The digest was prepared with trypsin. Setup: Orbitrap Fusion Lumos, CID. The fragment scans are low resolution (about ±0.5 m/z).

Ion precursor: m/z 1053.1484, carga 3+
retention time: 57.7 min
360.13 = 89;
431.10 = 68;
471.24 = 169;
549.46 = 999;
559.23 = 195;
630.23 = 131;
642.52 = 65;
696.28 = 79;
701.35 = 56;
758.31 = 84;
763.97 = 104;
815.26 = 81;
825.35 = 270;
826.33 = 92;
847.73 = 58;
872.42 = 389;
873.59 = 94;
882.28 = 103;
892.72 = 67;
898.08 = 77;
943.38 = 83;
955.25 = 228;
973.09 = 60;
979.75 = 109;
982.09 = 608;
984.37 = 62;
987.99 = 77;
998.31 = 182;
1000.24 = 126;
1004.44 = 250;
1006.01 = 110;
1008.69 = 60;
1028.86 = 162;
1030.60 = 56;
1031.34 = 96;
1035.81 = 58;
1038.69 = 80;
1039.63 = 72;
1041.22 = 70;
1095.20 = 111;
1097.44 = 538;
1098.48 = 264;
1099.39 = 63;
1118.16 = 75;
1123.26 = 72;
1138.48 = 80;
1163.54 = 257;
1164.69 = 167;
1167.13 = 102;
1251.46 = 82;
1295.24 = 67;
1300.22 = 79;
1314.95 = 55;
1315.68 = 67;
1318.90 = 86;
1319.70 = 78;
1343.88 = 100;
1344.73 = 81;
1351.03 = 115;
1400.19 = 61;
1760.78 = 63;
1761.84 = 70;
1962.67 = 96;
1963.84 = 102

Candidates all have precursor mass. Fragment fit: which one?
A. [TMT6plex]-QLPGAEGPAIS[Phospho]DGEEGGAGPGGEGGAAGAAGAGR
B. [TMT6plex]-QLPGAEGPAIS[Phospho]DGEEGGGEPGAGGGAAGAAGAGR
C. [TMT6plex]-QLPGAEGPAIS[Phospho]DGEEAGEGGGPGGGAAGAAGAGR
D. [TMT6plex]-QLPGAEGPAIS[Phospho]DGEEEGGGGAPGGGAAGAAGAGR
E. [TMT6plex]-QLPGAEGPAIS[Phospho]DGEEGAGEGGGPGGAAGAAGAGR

B fits best. Matched b and y fragment ions: 22 for A, 27 for B, 22 for C, 24 for D and 21 for E.

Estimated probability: 99%
Fragment annotation: 360.13 y4, 431.10 y5, 471.24 b2, 549.46 y15++, 559.23 y7, 630.23 y8, 642.52 y17++, 696.28 b5, 701.35 y9, 758.31 y10, 763.97 y20++, 815.26 y11, 825.35 b6, 826.33 b6 isotope, 847.73 y22-H2O++, 872.42 y12, 873.59 y12 isotope, 882.28 b7, 943.38 y13, 982.09 b19-H3PO4++, 998.31 y24++, 1030.60 b20-H3PO4++, 1031.34 b19++, 1041.22 y26-H3PO4++, 1097.44 y15, 1098.48 y15 isotope, 1118.16 y28-H3PO4++, 1123.26 b23-H3PO4++, 1138.48 y27++, 1163.54 b10, 1164.69 b10 isotope, 1167.13 y28++, 1251.46 b27-H3PO4++, 1300.22 b27++, 1314.95 b29-H3PO4++, 1343.88 y32++, 1351.03 b30-H3PO4++, 1760.78 b15, 1761.84 b15 isotope